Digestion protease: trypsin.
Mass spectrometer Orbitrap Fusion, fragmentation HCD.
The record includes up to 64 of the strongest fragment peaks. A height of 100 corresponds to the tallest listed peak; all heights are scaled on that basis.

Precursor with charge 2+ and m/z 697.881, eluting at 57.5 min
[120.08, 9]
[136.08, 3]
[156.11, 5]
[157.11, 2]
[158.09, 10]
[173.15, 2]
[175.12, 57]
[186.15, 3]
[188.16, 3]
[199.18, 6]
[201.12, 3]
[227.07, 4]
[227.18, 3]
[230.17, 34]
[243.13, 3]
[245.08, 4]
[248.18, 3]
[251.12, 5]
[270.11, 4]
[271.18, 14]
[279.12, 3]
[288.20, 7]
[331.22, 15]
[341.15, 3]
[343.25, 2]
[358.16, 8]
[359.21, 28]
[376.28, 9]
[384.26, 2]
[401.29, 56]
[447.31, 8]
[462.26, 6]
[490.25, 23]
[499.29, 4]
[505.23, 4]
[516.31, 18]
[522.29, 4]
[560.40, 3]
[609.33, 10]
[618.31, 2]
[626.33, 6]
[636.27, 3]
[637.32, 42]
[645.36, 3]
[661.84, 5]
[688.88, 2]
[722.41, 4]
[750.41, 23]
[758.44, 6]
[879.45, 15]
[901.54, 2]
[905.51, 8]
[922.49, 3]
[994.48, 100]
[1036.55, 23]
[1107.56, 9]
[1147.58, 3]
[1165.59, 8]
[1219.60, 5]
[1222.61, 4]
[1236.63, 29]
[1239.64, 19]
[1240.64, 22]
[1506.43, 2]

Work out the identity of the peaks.
175.12 (y1), 288.20 (y2), 401.29 (y3), 516.31 (y4), 645.36 (y5), 758.44 (y6), 905.51 (y7), 1036.55 (y8), 359.21 (b1), 490.25 (b2), 637.32 (b3), 750.41 (b4), 879.45 (b5), 994.48 (b6), 1107.56 (b7), 157.11 (y1-H2O), 158.09 (y1-NH3), 271.18 (y2-NH3), 384.26 (y3-NH3), 499.29 (y4-NH3), 331.22 (a1), 462.26 (a2), 609.33 (a3), 722.41 (a4), 688.88 (precursor-H2O(2+)), 199.18 (int(IL-CO)), 227.07 (int(ED-H2O)), 227.18 (int(IL)), 243.13 (int(LE)), 245.08 (int(ED)), 251.12 (int(MF-CO)), 279.12 (int(MF)), 358.16 (int(LED)), 505.23 (int(FLED)), 120.08 (immonium F), 230.17 (whole tag)

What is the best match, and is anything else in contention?
[TMT6plex]-EMFLEDILR 0.99

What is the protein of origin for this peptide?
3'-5' RNA helicase YTHDC2 (Ythdc2, A0A8I5ZKH1), residues 381 to 389.

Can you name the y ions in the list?
y1, y2, y3, y4, y5, y6, y7 and y8.

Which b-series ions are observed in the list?
b1, b2, b3, b4, b5, b6 and b7.